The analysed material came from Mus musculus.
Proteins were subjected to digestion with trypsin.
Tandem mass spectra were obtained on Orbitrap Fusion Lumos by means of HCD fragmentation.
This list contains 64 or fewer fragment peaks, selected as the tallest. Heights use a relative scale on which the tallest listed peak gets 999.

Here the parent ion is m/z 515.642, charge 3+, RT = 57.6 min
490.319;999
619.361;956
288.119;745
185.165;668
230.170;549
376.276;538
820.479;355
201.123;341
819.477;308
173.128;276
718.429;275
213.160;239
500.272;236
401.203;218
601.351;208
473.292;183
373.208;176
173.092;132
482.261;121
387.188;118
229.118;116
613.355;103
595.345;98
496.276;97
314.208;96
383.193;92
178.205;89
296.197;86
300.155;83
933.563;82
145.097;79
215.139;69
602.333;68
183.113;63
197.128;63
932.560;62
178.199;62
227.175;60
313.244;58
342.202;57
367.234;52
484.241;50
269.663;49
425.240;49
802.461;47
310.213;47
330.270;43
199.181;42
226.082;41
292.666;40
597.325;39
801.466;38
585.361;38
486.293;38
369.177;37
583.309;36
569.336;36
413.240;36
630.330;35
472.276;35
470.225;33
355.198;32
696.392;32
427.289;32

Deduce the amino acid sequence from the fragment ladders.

Precursor m/z 515.642, charge 3+, neutral mass 1543.904 Da.

y ladder (C-terminus first), start = water + proton (19.018):
y1 376.276: +357.258 = K(+229.16)
y2 490.319: +114.043 = N
y3 619.361: +129.042 = E
y4 718.429: +99.068 = V
y5 819.477: +101.048 = T
y6 932.560: +113.083 = L/I
From: last y ion; to: whole peptide (MH+); difference: 612.35 = unidentified residues

Start at 1.007 (a proton) and follow the b series from the N-terminus:
b2 213.160: +212.153 = a gap (could be L/I + V, in either order)
b3 314.208: +101.048 = T
b? 500.272: +186.064 = a gap (could be W, or A + D, or E + G, in either order)
b? 613.355: +113.083 = L/I

Reading, N- to C-terminus: <212.153>T<186.064>LLTVENK(tmt) (unresolved stretches are given as masses). Each L may be isoleucine.

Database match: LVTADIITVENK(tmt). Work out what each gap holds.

LV accounts for the 212.153 gap (calc. 212.152).
AD accounts for the 186.064 gap (calc. 186.064).
The whole peptide comes to 1543.902 Da, against 1543.904 measured.

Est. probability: 99%
Assignments: 145.097 int(TA-28), 173.092 int(TA), 173.128 int(VT-28), 183.113 int(VT-18), 185.165 a2, 197.128 int(IT-18), 199.181 int(II-28), 201.123 int(VT), 213.160 b2, 215.139 int(IT), 227.175 int(II), 229.118 int(DI), 230.170 intact tag, 288.119 int(TAD), 296.197 b3-18, 300.155 int(ADI), 314.208 b3, 342.202 int(DII), 367.234 b4-18, 376.276 y1, 387.188 int(VTAD), 401.203 int(TADI), 413.240 int(ADII), 427.289 int(IITV), 472.276 a5, 473.292 y2-17, 482.261 b5-18, 490.319 y2, 500.272 b5, 585.361 a6, 595.345 b6-18, 601.351 y3-18, 602.333 y3-17, 613.355 b6, 619.361 y3, 718.429 y4, 801.466 y5-18, 819.477 y5, 932.560 y6